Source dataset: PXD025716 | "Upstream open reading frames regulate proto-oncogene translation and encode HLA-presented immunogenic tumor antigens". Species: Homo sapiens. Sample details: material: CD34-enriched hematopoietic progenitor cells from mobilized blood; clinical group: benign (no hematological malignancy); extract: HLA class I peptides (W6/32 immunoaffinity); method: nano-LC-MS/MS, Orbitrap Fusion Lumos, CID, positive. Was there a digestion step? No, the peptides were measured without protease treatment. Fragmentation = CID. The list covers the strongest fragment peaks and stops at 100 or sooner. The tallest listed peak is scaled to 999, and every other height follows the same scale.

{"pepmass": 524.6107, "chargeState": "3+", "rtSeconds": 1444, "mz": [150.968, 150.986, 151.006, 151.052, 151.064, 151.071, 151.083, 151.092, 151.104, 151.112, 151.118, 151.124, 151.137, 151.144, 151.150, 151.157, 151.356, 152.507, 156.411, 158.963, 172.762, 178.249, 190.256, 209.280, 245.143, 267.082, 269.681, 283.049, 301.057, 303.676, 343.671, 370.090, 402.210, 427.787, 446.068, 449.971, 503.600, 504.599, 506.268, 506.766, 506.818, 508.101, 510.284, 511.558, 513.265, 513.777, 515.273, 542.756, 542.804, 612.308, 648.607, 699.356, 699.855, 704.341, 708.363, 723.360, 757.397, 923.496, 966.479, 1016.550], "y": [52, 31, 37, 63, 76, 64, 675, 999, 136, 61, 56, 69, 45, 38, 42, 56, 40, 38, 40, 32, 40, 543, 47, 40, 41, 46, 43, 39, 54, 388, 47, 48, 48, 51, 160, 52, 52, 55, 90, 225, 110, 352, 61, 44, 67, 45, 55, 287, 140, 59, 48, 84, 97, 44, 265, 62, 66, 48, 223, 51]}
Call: RYQQFKDFQRR
Estimated confidence: 90%
Modified residues: none
Theoretical neutral mass: 1570.8117 Da
Intensity explained: 18%
Cleavages seen: 4 of 10
Stretches of unproven order: Y2-F5, K6-D7, F8-R10
Peak identities: y4++ = 303.676; b9-H2O++ = 612.308; b10++ = 699.356; y10-NH3++ = 699.855; y5-NH3 = 704.341; y10++ = 708.363; b5 = 723.360; b7 = 966.479